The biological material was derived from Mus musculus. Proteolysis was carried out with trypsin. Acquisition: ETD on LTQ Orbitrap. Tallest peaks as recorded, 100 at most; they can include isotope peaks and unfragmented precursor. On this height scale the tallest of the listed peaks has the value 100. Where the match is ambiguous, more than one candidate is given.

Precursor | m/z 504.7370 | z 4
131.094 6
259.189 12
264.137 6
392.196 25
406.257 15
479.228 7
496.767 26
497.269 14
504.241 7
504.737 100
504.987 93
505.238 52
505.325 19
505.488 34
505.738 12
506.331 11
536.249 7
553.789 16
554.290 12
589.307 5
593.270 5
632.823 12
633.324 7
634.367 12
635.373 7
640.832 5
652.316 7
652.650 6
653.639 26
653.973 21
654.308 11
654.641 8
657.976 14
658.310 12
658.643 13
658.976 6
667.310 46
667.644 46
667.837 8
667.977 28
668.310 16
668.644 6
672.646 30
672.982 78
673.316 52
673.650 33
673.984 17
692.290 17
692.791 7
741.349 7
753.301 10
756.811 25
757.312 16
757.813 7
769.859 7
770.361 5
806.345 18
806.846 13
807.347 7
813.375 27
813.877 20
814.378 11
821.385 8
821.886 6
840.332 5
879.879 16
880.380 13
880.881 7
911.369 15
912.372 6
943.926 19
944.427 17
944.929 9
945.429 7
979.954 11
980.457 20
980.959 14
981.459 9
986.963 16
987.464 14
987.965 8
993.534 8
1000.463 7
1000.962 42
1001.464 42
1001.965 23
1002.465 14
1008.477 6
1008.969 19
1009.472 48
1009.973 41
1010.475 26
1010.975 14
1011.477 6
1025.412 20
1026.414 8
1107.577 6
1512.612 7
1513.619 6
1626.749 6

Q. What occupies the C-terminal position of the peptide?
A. Lysine, K.

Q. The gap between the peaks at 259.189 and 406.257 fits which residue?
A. The residue matching the gap of 147.068 is phenylalanine (F), residue mass 147.068.

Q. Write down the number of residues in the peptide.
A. Number of residues: 18.

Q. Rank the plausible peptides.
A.
* M(ox)VQSGGC(cam)SANDSREVFKK - confident, 99%

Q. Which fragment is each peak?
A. 131.094: z1+; 259.189: z2+; 264.137: c2+; 392.196: c3+; 406.257: z3+; 479.228: c4+; 496.767: z8++; 497.269: z8++ M+1; 504.737: precursor++++; 504.987: precursor++++ M+1; 505.238: precursor++++ M+2; 505.488: precursor++++ M+3; 506.331: z4+H+; 536.249: c5+; 553.789: z9++; 554.290: z9++ M+1; 589.307: z10++; 593.270: c6+; 632.823: z11++; 633.324: z11++ M+1; 634.367: z5+; 635.373: z5+H+; 672.646: precursor+++; 692.290: c13++; 692.791: c13++ M+1; 741.349: z13++; 753.301: c7+; 756.811: c14++; 757.312: c14++ M+1; 757.813: c14++ M+2; 769.859: z14++; 770.361: z14++ M+1; 806.345: c15++; 806.846: c15++ M+1; 807.347: c15++ M+2; 813.375: z15++; 813.877: z15++ M+1; 814.378: z15++ M+2; 840.332: c8+; 879.879: c16++; 880.380: c16++ M+1; 880.881: c16++ M+2; 911.369: c9+; 912.372: c9+ M+1; 943.926: c17++; 944.427: c17++ M+1; 944.929: c17++ M+2; 945.429: c17++ M+3; 993.534: z8+H+; 1025.412: c10+; 1026.414: c10+ M+1; 1107.577: z9+H+; 1512.612: c14+; 1513.619: c14+ M+1; 1626.749: z15+H+